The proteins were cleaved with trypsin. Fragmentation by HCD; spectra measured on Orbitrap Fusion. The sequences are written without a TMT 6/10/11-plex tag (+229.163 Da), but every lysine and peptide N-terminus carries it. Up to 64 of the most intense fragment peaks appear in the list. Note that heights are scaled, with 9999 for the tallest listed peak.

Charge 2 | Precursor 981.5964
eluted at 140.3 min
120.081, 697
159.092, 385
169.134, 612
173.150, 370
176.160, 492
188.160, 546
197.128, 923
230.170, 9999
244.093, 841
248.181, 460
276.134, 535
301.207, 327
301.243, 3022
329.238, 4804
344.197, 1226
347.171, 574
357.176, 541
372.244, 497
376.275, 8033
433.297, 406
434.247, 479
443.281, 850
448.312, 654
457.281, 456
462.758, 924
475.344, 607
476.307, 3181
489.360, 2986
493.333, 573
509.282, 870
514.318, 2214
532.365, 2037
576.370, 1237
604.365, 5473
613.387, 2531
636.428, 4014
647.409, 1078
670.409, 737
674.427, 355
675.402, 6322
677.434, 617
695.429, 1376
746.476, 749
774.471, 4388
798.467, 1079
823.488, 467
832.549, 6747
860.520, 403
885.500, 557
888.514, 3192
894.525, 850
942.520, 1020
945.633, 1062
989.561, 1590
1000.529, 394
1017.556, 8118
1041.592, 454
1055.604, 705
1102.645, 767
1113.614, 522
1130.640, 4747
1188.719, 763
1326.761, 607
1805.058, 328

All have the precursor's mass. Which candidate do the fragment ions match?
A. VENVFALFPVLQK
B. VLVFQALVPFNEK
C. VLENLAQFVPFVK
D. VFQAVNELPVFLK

D = VFQAVNELPVFLK. The number of matched b and y ions is 2 for A, 2 for B, 3 for C and 15 for D.

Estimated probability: 0.99
Identified fragments: 230.170 cleaved tag, 1017.556 b(7)+, 376.275 y(1)+, 832.549 y(5)+, 675.402 b(4)+, 604.365 b(3)+, 329.238 b(1)+, 1130.640 b(8)+, 774.471 b(5)+, 636.428 y(3)+, 888.514 b(6)+, 476.307 b(2)+, 301.243 a(1)+, 489.360 y(2)+, 989.561 a(7)+, 576.370 a(3)+, 344.197 internal-PVF, 647.409 a(4)+, 945.633 y(6)+, 197.128 internal-PV, 244.093 internal-NE, 1102.645 a(8)+, 1188.719 y(8)+, 746.476 a(5)+, 120.081 imm. F, 448.312 a(2)+, 169.134 internal-PV-CO, 1326.761 b(10)+, 347.171 internal-FQA, 357.176 internal-NEL, 276.134 internal-FQ, 1113.614 b(8)-NH3+, 457.281 internal-LPVF, 860.520 a(6)+, 1000.529 b(7)-NH3+